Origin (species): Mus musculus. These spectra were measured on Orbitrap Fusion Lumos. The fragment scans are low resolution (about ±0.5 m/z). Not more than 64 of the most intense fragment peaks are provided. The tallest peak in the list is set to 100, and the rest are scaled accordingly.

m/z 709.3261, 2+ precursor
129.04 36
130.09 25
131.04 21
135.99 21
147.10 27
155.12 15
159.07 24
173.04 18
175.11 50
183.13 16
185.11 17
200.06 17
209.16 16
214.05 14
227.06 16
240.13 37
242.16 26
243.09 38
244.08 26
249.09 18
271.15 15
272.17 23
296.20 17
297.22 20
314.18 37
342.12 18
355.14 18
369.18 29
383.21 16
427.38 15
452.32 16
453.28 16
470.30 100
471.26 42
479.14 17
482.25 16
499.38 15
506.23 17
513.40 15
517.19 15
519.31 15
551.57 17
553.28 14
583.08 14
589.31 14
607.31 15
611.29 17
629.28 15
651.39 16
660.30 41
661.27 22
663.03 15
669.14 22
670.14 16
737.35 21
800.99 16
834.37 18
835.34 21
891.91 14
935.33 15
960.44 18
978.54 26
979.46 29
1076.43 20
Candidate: GGVGAPGSPST[Phospho]PPTR - very likely; else GGVGAPGSPS[Phospho]TPPTR - long shot
Modifications: phosphorylation on T11
Calculated mass: 1416.6399 Da
Matched intensity: 36%
Bond coverage: 8 of 14
Protein: Protein phosphatase 1H (Ppm1h, Q3UYC0)
Location: 213-227
Order not shown by the fragments: G1-V3, G7-S8, P9-S10, P12-T14
Peaks accounted for for the leading candidate: y1 = 175.11, b3 = 214.05, a4 = 243.09, b4 = 271.15, a5 = 314.18, b5 = 342.12, y4 = 470.30, y4 isotope = 471.26, y5-H3PO4 = 553.28, y5 = 651.39, parent-H3PO4++ = 660.30, y7-H3PO4 = 737.35, y7 = 835.34, y10-H3PO4 = 978.54, y9 = 979.46, y10 = 1076.43